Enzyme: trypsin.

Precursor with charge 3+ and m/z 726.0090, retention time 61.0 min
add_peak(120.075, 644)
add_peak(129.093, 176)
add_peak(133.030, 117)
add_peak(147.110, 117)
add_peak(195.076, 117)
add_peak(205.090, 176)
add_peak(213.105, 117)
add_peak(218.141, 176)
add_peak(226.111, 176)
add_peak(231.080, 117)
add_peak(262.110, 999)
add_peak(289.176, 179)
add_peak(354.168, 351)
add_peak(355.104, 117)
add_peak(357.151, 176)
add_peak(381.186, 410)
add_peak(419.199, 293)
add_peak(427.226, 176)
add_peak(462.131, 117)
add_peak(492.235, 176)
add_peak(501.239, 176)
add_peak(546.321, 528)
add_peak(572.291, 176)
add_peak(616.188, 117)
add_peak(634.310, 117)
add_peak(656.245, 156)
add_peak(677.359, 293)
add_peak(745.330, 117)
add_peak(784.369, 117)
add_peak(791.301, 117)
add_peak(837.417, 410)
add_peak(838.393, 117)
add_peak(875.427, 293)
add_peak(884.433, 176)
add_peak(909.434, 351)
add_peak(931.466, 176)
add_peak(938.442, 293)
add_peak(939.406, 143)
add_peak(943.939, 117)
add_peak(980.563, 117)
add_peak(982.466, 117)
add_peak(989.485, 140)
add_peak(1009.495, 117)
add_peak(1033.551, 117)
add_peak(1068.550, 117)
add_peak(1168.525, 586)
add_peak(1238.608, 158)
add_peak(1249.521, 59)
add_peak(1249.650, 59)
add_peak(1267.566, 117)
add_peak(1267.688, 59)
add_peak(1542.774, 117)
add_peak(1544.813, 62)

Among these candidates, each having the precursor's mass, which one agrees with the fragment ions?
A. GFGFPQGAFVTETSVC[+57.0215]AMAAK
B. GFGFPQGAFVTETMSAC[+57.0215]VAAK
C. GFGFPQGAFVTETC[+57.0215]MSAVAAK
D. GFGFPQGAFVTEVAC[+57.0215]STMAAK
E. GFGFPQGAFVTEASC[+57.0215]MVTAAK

Pick C, GFGFPQGAFVTETC[+57.0215]MSAVAAK.

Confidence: near certain, 99%
Ion assignments: 147.110 -> y1; 218.141 -> y2; 289.176 -> y3; 546.321 -> y6; 677.359 -> y7; 837.417 -> y8; 419.199 -> y8^2+; 938.442 -> y9; 1168.525 -> y11; 1267.566 -> y12; 1542.774 -> y15; 884.433 -> y17^2+; 205.090 -> b2; 262.110 -> b3; 634.310 -> b6; 909.434 -> b9; 1238.608 -> b12; 875.427 -> y17-H2O^2+; 745.330 -> b8-NH3; 501.239 -> PQGAF internal